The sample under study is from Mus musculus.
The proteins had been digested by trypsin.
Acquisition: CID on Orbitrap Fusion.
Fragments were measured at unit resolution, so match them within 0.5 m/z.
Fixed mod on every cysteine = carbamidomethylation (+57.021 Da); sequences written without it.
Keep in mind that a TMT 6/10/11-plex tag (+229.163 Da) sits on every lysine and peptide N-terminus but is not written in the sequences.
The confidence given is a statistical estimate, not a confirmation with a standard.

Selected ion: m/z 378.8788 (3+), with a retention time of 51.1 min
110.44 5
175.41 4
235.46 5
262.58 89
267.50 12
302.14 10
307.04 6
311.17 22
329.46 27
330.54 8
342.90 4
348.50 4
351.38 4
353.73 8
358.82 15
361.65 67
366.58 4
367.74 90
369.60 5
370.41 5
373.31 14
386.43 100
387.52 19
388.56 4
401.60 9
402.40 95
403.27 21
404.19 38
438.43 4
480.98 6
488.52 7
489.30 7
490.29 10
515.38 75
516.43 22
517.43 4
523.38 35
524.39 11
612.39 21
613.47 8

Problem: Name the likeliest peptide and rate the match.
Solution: {"GDLPHGPGR": "strong, 95%"}

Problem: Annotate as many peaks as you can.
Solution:
y4 386.43
b2 402.40
y5^2 262.58
b3 515.38
b6^2 404.19
y5 523.38
y3 329.46
b3 13C 516.43
b4 612.39
b2 13C 403.27
y4 13C 387.52
parent-H2O^3 373.31
y5 13C 524.39
b4 13C 613.47
b8^2 480.98
b4^2 307.04

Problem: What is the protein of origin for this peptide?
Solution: Growth arrest-specific protein 1 (Gas1, Q01721), residues 300 to 308.